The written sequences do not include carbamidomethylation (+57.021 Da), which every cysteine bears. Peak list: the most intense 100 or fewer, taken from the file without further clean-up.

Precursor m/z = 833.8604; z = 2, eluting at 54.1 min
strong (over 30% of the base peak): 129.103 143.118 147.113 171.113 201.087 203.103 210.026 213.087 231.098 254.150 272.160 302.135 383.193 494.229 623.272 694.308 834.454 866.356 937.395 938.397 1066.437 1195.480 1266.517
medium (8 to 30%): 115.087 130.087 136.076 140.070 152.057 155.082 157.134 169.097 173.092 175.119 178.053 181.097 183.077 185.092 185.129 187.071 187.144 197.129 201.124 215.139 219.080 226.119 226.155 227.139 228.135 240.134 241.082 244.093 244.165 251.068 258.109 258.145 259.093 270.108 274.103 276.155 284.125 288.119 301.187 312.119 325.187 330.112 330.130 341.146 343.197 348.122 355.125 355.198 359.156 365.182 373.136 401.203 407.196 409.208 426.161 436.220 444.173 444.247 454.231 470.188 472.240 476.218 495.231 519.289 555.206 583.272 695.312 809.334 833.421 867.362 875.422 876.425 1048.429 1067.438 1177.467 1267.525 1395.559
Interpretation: GLTEAEEAGDAESMEK
Certainty: very high
Mods: none
Formula: C66H107N17O31S
Monoisotopic mass: 1665.7040 Da
Backbone bonds with an ion: 14 of 15
Stretches of unproven order: G1-L2
Marked peaks: [(147.113, "y1"), (276.155, "y2"), (407.196, "y3"), (494.229, "y4"), (623.272, "y5"), (694.308, "y6"), (809.334, "y7"), (866.356, "y8"), (937.395, "y9"), (1066.437, "y10"), (1195.480, "y11"), (1266.517, "y12"), (1395.559, "y13"), (171.113, "b2"), (272.160, "b3"), (401.203, "b4"), (472.240, "b5"), (129.103, "y1-H2O"), (130.087, "y1-NH3"), (258.145, "y2-H2O"), (476.218, "y4-H2O"), (1048.429, "y10-H2O"), (1177.467, "y11-H2O"), (254.150, "b3-H2O"), (383.193, "b4-H2O"), (454.231, "b5-H2O"), (583.272, "b6-H2O"), (143.118, "a2"), (244.165, "a3"), (444.247, "a5"), (173.092, "int EA-CO"), (183.077, "int EA-H2O"), (187.071, "int DA"), (187.144, "int LT-CO"), (197.129, "int LT-H2O"), (201.087, "int EA"), (203.103, "int TE-CO"), (213.087, "int TE-H2O"), (215.139, "int LT"), (219.080, "int SM"), (231.098, "int TE"), (241.082, "int EE-H2O"), (244.093, "int AGD"), (258.109, "int EAG"), (259.093, "int EE"), (270.108, "int AES-H2O"), (284.125, "int TEA-H2O"), (288.119, "int AES"), (302.135, "int TEA"), (312.119, "int EAE-H2O"), (330.112, "int ESM-H2O"), (330.130, "int EAE"), (348.122, "int ESM"), (373.136, "int EAGD"), (495.231, "y4 iso1"), (695.312, "y6 iso1"), (867.362, "y8 iso1"), (938.397, "y9 iso1"), (1067.438, "y10 iso1"), (1267.525, "y12 iso1")]

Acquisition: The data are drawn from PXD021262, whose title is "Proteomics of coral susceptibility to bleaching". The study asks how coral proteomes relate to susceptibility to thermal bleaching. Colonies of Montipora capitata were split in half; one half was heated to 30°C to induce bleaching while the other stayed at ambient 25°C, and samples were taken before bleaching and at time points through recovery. The proteins had been digested by trypsin. Instrument: Q Exactive (fragmentation by HCD).